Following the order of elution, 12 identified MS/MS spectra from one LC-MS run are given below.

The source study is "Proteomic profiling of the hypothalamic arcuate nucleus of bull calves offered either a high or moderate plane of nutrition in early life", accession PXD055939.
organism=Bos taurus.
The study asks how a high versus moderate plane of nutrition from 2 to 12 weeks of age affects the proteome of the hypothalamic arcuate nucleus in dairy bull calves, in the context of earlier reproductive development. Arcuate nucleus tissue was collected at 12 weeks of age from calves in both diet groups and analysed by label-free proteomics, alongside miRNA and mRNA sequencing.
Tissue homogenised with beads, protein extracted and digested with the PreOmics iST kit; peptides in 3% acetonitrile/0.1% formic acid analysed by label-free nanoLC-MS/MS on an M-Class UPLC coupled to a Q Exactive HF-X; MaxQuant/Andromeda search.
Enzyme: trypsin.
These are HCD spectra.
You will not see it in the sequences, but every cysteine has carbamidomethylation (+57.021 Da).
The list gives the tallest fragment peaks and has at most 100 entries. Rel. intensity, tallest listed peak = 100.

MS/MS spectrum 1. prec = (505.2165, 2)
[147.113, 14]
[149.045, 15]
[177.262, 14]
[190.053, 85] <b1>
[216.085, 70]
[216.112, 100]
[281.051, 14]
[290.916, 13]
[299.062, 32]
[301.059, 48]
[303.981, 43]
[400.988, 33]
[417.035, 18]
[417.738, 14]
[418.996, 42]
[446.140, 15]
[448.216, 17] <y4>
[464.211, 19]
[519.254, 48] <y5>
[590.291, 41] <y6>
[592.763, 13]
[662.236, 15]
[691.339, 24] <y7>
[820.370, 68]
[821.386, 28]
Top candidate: (+42.01)-M(+15.99)ETAAGSER
Match probability: 0.99
Explained intensity: 26%
Source protein: Transmembrane protein 163 (TMEM163, A6QQX9)

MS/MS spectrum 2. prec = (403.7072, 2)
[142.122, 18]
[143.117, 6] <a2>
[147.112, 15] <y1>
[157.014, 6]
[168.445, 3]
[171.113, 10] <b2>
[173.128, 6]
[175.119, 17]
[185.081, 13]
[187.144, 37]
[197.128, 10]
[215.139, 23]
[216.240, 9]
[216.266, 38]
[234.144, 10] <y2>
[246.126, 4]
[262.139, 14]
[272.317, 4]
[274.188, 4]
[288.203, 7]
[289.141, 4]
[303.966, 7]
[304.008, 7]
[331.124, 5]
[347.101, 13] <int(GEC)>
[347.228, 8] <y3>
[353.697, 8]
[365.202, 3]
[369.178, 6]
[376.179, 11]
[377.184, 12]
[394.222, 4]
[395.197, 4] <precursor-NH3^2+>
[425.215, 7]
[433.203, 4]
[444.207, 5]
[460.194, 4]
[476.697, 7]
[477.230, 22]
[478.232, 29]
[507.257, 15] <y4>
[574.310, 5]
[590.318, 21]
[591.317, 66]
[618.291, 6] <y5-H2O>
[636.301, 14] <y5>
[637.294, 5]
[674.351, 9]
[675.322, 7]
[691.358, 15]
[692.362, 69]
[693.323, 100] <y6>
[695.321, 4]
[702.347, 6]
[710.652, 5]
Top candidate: LGECISK
Match probability: 0.99
Explained intensity: 26%
Source protein: CD166 antigen (ALCAM, Q9BH13)

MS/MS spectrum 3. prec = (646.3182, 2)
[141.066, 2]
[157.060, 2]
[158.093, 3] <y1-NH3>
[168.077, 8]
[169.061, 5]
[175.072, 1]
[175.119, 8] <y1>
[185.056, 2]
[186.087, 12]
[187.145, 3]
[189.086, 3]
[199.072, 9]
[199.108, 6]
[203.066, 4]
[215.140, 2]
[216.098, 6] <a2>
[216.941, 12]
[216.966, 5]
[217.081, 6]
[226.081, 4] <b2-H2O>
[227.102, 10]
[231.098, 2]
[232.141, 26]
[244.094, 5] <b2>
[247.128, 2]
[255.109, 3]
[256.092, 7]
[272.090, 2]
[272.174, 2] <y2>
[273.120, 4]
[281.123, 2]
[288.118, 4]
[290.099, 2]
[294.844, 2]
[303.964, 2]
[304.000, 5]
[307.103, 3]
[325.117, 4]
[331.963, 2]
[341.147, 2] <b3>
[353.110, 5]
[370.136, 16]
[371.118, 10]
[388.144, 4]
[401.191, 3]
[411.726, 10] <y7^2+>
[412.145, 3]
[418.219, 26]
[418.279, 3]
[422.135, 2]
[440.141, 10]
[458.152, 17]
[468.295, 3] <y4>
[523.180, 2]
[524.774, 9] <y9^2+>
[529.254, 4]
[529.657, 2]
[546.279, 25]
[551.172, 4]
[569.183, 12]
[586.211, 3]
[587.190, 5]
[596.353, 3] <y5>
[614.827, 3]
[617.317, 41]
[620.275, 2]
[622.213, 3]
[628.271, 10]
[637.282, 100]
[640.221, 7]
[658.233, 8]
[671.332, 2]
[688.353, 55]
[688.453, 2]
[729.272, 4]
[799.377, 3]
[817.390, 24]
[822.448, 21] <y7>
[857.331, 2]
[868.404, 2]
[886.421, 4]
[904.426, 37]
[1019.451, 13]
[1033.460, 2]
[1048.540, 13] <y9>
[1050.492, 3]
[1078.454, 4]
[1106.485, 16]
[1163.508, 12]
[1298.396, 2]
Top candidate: NEPEPEQPVPR
Match probability: 0.90
Explained intensity: 12%
Source protein: BR serine/threonine kinase 2 (BRSK2, A0AAA9SHN8)
Probably co-isolated: QGSDSEAAQWGR/2 at m/z 646.29, with b2 186.087, y2 232.141, b3 273.120, b4 388.144, y3 418.219, y4 546.279, y5 617.317, y6 688.353, y8 904.426, y9 1019.451, y10 1106.485, y11 1163.508

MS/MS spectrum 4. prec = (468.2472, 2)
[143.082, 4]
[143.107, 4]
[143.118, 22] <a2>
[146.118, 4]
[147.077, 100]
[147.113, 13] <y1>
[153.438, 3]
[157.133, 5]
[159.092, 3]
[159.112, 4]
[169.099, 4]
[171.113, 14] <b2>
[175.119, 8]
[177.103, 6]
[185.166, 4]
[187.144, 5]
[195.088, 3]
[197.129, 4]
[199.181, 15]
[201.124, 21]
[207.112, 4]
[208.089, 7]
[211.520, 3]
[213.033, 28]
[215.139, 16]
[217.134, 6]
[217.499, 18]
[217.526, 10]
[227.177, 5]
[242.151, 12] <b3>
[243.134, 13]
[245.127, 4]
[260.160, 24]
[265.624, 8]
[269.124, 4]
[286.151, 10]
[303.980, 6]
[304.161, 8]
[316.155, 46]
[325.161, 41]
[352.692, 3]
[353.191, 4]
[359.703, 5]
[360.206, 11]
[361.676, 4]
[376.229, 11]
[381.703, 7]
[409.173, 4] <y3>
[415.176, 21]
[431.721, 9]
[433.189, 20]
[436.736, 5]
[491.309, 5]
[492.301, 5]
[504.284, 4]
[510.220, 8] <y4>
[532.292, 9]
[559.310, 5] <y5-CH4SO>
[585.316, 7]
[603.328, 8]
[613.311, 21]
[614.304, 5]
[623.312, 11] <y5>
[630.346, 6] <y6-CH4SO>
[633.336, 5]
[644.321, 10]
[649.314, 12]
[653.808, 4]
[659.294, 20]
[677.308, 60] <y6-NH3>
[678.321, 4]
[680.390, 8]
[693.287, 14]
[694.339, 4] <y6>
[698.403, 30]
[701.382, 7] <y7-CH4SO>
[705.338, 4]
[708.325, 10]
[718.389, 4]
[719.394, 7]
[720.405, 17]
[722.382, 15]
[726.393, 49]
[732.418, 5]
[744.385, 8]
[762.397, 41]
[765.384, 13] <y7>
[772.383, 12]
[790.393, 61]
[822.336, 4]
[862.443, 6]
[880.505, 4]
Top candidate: GLAAITM(+15.99)DK
Match probability: 0.90
Explained intensity: 16%
Source protein: Vacuolar protein sorting 13 homolog C (VPS13C, E1BPX1)

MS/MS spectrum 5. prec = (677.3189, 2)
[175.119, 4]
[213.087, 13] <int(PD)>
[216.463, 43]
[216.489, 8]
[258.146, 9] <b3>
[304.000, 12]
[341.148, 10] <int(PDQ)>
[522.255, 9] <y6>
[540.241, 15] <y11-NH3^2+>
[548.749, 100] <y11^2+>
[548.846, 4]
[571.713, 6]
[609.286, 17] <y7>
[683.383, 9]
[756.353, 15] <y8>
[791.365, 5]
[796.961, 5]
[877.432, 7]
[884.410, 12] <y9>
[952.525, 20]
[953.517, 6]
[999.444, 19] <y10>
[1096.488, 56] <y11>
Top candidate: SGIPDQFSGSSSGK
Match probability: 0.90
Explained intensity: 68%
Source protein: Ig-like domain-containing protein (A0ABI0P604)

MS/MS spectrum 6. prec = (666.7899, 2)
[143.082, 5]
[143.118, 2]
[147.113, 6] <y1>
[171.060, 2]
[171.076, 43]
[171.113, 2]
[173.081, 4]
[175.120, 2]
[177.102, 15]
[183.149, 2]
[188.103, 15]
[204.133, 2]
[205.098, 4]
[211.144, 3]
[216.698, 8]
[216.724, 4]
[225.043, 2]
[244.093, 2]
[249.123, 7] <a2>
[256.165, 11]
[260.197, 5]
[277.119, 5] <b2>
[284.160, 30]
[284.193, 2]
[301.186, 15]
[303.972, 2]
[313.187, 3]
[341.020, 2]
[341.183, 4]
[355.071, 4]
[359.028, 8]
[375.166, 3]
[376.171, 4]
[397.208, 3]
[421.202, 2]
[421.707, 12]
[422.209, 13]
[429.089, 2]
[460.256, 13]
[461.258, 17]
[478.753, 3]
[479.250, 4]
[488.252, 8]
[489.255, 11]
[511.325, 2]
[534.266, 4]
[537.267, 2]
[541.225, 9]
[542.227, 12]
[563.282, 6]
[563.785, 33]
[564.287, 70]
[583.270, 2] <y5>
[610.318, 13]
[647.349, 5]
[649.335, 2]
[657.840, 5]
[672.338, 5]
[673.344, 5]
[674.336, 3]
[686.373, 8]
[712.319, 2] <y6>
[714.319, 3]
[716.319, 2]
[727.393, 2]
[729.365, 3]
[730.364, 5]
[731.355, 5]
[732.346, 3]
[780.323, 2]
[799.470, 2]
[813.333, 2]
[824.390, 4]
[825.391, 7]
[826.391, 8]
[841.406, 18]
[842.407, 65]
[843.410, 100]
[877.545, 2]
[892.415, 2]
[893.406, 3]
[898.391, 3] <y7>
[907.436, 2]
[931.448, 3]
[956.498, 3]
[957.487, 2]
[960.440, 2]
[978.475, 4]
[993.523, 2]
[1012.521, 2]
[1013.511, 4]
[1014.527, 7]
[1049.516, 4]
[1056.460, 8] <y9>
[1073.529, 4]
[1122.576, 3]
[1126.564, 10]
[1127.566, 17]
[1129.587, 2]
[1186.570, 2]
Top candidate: FEGTWETGYDK
Match probability: 0.90
Explained intensity: 4%
Source protein: Adhesion G protein-coupled receptor L1 (ADGRL1, O97831)

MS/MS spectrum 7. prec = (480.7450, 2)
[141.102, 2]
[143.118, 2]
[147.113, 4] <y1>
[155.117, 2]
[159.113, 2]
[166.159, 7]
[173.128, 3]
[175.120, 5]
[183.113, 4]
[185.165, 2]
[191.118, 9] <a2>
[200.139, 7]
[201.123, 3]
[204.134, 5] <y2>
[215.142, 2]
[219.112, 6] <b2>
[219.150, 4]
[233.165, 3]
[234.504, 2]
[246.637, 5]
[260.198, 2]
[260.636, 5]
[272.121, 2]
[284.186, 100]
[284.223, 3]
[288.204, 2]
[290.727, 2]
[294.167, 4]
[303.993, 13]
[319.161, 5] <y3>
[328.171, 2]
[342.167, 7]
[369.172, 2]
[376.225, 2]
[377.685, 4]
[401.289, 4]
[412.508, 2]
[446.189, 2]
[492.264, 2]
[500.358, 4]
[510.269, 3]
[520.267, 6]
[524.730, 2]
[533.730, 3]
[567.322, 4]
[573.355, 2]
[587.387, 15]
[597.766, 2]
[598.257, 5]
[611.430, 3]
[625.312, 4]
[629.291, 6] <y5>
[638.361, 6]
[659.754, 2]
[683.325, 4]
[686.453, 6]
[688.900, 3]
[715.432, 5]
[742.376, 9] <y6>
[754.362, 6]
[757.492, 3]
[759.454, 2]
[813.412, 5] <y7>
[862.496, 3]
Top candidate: FALFYDGK
Match probability: 0.90
Explained intensity: 14%
Source protein: GOLD domain-containing protein (LOC509184, F1MTJ7)
Probably co-isolated: RHPEYAVSVLLR/3 at m/z 480.61, with y1 175.120, y2 288.204, b2 294.167, y3 401.289, y4 500.358, y5 587.387, b5 683.325, y6 686.453, b6 754.362, y7 757.492

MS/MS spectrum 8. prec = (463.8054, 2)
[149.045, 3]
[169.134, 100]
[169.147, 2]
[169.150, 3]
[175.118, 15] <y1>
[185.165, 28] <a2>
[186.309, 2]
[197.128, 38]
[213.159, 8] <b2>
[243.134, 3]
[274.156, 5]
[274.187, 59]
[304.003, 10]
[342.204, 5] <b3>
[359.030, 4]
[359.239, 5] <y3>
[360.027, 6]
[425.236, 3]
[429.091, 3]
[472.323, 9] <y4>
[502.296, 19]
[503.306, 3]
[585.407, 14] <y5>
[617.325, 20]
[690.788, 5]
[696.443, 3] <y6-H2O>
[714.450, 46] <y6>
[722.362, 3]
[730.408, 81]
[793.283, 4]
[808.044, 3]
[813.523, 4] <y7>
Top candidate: LVELLIAR
Match probability: 0.95
Other possibilities: IVELLLAR (0.05)
Explained intensity: 26%

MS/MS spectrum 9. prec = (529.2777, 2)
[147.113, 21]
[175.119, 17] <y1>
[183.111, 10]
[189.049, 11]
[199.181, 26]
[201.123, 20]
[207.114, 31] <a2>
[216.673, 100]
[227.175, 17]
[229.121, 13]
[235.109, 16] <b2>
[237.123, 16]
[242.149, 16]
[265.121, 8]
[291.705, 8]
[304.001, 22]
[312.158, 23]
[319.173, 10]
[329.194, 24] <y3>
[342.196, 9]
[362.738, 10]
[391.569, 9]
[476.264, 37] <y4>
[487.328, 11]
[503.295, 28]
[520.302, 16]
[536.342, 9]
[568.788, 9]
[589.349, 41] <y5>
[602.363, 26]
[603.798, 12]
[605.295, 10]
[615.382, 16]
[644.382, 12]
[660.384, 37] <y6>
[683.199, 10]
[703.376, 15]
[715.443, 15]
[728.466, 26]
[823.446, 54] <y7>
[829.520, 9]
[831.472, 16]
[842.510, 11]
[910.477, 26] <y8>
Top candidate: FSYAIFGPR
Match probability: 0.99
Explained intensity: 32%
Source protein: Immunoglobulin superfamily member 8 (IGSF8, F1MTR4)

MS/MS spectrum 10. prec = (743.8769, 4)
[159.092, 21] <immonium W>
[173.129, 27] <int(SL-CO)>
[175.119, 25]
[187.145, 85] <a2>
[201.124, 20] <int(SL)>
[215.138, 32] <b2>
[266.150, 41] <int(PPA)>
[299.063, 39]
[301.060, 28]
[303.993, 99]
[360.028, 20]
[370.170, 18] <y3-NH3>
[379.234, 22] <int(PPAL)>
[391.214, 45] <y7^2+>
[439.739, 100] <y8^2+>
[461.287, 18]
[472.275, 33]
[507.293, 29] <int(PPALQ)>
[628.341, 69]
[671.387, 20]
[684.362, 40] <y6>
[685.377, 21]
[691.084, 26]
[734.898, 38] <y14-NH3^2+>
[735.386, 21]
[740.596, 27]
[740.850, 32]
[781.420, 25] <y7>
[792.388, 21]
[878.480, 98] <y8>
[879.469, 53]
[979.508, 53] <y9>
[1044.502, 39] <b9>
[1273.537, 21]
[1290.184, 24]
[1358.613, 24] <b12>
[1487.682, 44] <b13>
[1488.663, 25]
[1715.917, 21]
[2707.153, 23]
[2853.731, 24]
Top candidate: TITEYAHDIWGAEPPALQTPPPSLPRD
Match probability: 0.90
Explained intensity: 54%
Source protein: Glycogen phosphorylase, brain form (PYGB, Q3B7M9)

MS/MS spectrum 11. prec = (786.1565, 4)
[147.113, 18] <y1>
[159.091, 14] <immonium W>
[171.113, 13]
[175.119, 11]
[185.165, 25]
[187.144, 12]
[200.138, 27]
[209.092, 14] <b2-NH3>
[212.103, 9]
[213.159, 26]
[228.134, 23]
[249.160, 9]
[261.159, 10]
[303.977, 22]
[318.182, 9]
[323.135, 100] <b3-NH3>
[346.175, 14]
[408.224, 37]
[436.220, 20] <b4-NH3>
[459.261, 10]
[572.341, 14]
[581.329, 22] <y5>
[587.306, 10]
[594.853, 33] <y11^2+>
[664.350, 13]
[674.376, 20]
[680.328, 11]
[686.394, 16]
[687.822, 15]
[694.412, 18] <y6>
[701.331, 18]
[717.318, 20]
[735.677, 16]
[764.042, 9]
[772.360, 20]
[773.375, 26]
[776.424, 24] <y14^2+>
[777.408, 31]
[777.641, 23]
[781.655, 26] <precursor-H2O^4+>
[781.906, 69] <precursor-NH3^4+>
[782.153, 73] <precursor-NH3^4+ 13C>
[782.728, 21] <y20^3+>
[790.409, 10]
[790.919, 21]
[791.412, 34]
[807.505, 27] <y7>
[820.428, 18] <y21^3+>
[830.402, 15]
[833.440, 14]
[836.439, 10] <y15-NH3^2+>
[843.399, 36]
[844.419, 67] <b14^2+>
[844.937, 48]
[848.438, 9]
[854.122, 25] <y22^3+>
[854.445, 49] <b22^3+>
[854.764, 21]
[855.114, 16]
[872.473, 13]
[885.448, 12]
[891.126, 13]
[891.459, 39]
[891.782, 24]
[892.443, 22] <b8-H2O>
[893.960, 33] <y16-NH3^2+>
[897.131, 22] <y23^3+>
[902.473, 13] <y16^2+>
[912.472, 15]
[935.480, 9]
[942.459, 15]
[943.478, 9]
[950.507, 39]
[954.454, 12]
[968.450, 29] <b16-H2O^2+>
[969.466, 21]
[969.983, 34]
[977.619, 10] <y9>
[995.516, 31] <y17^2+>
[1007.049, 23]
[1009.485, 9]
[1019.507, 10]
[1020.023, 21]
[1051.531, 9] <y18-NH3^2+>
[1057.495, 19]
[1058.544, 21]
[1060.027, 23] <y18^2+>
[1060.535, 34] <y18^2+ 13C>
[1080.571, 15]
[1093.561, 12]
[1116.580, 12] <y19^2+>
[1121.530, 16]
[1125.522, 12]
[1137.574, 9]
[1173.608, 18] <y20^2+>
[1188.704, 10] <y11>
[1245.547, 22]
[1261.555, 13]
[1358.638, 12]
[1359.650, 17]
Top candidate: QPNLETINLEWDHPEHPNGILIGYTLK
Match probability: 0.99
Explained intensity: 43%
Source protein: Neurofascin (NFASC, A0A3Q1MFX0)
Probably co-isolated: IVIGMDVAASEFYR/2 at m/z 785.90, with y1 175.119, b2 213.159, y5 701.331, y6 772.360, y7 843.399, y9 1057.495, y12 1358.638

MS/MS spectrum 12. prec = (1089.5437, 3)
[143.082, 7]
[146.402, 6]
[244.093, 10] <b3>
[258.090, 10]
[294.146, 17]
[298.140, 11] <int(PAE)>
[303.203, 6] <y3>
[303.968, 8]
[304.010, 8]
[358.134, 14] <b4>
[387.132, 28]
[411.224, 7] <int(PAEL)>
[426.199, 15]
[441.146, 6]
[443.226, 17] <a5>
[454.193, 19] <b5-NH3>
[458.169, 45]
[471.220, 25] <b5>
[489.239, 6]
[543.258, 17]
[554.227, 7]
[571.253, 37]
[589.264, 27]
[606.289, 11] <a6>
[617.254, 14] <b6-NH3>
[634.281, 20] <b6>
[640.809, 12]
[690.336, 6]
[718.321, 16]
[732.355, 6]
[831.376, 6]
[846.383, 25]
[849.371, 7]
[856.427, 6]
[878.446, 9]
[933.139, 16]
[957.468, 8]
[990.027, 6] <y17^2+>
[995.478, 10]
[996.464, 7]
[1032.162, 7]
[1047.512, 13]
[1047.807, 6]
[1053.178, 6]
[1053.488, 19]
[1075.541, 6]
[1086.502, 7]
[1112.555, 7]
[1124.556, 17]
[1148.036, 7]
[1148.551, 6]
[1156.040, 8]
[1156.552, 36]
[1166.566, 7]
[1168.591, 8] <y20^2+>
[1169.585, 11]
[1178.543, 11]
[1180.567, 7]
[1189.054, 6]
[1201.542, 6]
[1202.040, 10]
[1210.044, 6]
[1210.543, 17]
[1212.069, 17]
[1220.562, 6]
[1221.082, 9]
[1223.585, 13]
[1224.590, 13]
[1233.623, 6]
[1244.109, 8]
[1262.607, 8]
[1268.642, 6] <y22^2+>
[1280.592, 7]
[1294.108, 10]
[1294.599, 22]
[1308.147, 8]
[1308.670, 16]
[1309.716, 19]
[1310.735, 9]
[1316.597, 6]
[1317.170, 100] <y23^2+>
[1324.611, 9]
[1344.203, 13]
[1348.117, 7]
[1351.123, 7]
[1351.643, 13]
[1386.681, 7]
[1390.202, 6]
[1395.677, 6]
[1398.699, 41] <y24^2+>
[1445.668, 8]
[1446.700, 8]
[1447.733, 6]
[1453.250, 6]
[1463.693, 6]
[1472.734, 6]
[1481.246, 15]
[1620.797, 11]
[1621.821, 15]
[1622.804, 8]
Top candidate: GGENIYPAELEDFFHTHPQVQEVQVVGVK
Match probability: 0.90
Explained intensity: 25%
Source protein: Medium-chain acyl-CoA ligase ACSF2, mitochondrial (ACSF2, Q17QJ1)